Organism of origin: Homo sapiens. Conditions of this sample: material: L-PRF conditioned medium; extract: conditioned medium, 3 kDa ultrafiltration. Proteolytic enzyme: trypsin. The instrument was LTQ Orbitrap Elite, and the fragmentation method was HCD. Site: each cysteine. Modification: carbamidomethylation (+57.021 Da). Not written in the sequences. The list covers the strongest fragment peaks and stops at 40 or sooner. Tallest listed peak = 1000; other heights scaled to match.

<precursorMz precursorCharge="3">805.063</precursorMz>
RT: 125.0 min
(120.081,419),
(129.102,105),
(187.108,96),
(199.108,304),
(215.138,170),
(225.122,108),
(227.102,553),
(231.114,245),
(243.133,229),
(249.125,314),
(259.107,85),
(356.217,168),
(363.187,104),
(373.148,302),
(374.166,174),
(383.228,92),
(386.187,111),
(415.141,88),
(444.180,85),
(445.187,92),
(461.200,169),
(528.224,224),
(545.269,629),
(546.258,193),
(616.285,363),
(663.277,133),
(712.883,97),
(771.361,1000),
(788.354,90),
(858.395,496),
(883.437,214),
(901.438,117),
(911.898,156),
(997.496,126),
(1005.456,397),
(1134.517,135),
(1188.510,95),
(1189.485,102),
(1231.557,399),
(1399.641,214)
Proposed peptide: ELILSDETLPAPEFSPEPESGR 90%
Modifications: none; Elemental formula: C106H165N25O39; Monoisotopic mass: 2412.1697 Da; Matched intensity: 68%; Cleavages seen: 10 of 21; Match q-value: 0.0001; Protein match: Alpha-1B-glycoprotein (A1BG, P04217); Taxon: Homo sapiens; Neutral mass: 2412.167 Da; Residues whose order the peaks leave open: E1-L2, L4-T8, P10-A11, P16-E17, P18-R22
Ion assignments:
ion	m/z
y5	545.269
y7	771.361
y7^2	386.187
y8	858.395
y9	1005.456
y10	1134.517
y11	1231.557
y11^2	616.285
y13	1399.641
b2	243.133
b3	356.217
b8	901.438
b2-H2O	225.122
b8-H2O	883.437
a2	215.138
internal PE-CO	199.108
internal PE	227.102
internal TLPA	383.228
internal PEFS	461.200
F immonium	120.081